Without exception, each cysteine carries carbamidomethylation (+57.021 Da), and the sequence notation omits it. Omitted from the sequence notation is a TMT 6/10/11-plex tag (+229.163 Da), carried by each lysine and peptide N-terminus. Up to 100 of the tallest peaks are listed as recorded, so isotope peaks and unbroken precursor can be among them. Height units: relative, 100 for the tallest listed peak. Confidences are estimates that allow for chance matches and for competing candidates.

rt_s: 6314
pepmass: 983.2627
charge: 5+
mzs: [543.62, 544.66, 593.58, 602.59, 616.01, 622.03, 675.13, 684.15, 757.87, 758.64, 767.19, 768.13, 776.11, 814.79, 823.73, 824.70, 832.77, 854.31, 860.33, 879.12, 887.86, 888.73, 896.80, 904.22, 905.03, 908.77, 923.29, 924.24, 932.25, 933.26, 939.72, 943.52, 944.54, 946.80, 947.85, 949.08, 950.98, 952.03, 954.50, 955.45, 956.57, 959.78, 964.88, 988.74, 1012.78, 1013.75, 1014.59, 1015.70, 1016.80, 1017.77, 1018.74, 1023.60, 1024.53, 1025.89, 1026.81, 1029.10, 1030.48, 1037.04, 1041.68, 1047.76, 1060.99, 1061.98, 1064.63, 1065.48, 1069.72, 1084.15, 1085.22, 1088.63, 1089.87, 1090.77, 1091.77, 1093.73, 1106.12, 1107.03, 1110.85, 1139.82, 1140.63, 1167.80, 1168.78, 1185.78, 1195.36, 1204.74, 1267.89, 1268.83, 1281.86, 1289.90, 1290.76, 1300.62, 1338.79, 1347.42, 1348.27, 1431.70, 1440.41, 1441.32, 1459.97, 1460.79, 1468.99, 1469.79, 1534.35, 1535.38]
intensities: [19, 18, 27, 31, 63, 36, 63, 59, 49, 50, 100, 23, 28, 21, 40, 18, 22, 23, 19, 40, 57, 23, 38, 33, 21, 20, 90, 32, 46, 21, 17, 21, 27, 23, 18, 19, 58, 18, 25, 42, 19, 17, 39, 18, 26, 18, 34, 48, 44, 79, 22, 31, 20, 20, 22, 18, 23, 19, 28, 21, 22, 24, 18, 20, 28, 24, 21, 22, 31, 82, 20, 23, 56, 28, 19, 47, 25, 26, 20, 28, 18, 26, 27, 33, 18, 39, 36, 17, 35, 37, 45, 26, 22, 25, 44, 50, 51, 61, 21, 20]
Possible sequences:
  KGELSDDYPSLQ[Ammonia-loss]AMGWDGNEVGSFHVHSGAWVCSQFPGYR: 25%
  KGELSDDYPSLQAMGWDGN[Ammonia-loss]EVGSFHVHSGAWVCSQFPGYR: 10%
  another sequence or form: 65%
Positional isomers that this scan does not fully resolve.
Marked peaks, assuming the first: 767.19 = y6, 854.31 = y7, 1014.59 = y8, 944.54 = y16^2, 1139.82 = y20^2, 1289.90 = y23^2, 860.33 = y23^3, 1347.42 = y24^2, 1468.99 = y26^2, 1534.35 = y27^2, 1088.63 = b6, 602.59 = b7^2, 684.15 = b8^2, 776.11 = b10^2, 1017.77 = b15^2, 1110.85 = b16^2, 768.13 = y6 iso1

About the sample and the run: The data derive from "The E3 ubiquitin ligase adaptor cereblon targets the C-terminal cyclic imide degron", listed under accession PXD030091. Species listed for the study: Homo sapiens and Bos taurus. Digestion of the proteins employed trypsin. Spectra from Orbitrap Fusion Lumos, fragmentation method CID. Low-resolution MS/MS; allow 0.5 m/z on fragment masses.